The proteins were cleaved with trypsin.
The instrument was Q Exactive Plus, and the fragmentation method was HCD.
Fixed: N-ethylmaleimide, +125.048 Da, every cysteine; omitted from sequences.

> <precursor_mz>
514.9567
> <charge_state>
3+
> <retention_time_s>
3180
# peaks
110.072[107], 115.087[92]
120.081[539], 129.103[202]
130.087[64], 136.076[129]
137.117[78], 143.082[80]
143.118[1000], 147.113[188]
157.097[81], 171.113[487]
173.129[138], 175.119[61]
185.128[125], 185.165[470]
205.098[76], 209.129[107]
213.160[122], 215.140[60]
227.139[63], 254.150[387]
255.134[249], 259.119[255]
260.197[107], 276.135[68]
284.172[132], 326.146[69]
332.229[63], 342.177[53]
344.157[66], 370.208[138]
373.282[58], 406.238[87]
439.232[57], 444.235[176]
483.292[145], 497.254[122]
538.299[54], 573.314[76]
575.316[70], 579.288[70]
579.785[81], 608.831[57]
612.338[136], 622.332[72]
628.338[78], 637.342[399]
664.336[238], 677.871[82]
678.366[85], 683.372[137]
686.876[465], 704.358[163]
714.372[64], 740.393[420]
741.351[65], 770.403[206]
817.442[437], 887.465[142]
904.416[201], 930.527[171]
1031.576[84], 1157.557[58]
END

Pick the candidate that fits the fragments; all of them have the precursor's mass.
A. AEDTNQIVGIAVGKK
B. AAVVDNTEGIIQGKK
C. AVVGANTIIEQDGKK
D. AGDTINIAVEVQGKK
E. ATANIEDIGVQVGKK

C = AVVGANTIIEQDGKK. b and y ion matches: 2 for A, 3 for B, 12 for C, 2 for D and 2 for E.

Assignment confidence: 99%
Annotation:
129.103 y1-H2O+
130.087 y1-NH3+
143.118 a2+
147.113 y1+
171.113 b2+
332.229 y3+
342.177 VGAN internal
344.157 GANT internal
573.314 y10++
575.316 y5+
608.831 y11++
628.338 y12-H2O++
637.342 y12++
677.871 y13-H2O++
678.366 y13-NH3++
686.876 y13++
704.358 y6+
817.442 y7+
930.527 y8+
1031.576 y9+